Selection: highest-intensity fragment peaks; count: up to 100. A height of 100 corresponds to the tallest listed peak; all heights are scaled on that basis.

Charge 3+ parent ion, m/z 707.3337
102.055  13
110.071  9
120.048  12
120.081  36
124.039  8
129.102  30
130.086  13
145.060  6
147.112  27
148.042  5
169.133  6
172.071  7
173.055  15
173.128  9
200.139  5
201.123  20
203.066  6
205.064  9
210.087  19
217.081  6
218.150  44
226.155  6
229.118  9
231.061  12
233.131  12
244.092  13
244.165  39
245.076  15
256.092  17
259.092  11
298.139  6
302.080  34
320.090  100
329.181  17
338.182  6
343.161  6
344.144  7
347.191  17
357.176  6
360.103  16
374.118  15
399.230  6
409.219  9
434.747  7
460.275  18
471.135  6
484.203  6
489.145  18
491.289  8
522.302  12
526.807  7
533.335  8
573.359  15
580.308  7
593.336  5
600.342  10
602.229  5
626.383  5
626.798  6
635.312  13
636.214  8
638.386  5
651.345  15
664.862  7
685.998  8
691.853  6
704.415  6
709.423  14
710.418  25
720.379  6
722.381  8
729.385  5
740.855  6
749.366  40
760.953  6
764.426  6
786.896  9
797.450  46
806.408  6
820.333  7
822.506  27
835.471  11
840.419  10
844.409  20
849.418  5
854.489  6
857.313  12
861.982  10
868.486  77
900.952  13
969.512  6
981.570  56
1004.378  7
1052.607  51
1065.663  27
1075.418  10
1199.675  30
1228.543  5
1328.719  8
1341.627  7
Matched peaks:
147.112	y1 +K
218.150	y2 +A
347.191	y3 +E
460.275	y4 +I
573.359	y5 +L
710.418	y6 +H
797.450	y7 +S
399.230	y7++
868.486	y8 +A
434.747	y8++
981.570	y9 +L
491.289	y9++
1052.607	y10 +A
526.807	y10++
1199.675	y11 +F
600.342	y11++
1328.719	y12 +E
664.862	y12++
729.385	y13++ +E
786.896	y14++ +D
844.409	y15++ +D
900.952	y16++ +L
173.055	b2 +DG
320.090	b3 +M[Oxidation]
129.102	y1-H2O
130.086	y1-NH3
200.139	y2-H2O
201.123	y2-NH3
329.181	y3-H2O
720.379	y13-H2O++
256.092	b3-CH4SO
302.080	b3-H2O
484.203	b5-CH4SO
857.313	b8-CH4SO
1004.378	b9-CH4SO
1075.418	b10-CH4SO
145.060	a2
685.998	prec-CH4SO+++
203.066	int DD-CO
205.064	int GM[Oxidation]
217.081	int DE-CO
229.118	int LD
231.061	int DD
245.076	int DE
259.092	int EE
338.182	int SHL
344.144	int LDD
360.103	int DDE
374.118	int DEE
409.219	int LASH
489.145	int DDEE
102.055	E immonium
110.071	H immonium
120.081	F immonium
Call: DGM[Oxidation]LDDEEFALASHLIEAK
Probability: 0.99
Close rivals: nothing close
Modified residues: oxidation on M3
Chemical formula: C91H142N22O34S
Calculated mass: 2118.9780 Da
Precursor error: +0.6 ppm
Cleavages seen: 17 of 18
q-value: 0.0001
Protein: EH domain-containing protein 2 (EHD2, Q9NZN4)
Species: Homo sapiens
Measured neutral mass: 2118.979 Da
Order not shown by the fragments: D1-G2

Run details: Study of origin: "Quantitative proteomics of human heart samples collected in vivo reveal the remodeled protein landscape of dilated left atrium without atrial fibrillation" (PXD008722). Sample origin: Homo sapiens. Enzyme: trypsin. The instrument was Q Exactive, and the fragmentation method was HCD.